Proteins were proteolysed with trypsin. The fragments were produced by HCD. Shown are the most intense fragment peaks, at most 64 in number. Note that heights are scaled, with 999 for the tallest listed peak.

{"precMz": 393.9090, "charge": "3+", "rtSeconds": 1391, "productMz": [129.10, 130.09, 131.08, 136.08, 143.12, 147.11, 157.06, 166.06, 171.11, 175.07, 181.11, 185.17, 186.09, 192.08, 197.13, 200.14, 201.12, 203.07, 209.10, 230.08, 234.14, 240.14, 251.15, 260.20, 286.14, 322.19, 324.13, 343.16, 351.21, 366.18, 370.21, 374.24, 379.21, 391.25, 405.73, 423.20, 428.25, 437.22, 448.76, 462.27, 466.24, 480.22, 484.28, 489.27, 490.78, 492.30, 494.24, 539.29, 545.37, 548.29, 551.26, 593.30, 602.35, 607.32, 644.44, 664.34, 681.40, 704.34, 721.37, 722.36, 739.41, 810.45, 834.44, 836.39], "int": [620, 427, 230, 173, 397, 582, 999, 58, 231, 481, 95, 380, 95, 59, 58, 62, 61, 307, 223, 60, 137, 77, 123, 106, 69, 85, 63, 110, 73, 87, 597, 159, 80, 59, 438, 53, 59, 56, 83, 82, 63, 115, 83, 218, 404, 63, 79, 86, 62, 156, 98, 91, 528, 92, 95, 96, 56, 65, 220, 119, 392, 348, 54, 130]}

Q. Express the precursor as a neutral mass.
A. Taking the proton mass 1.00728 off the m/z and then multiplying by 3 gives 1178.705 Da.

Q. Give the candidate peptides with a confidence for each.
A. LVADHVVVISK
Est. probability: 0.99

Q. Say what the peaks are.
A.
129.10  y1-18
147.11  y1
130.09  y1-17
185.17  a2
234.14  y2
644.44  y6
448.76  y8^2
484.28  y9^2
545.37  y5
391.25  y7^2

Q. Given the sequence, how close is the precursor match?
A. Calculated m/z 393.9080 implies an error of +2.4 ppm.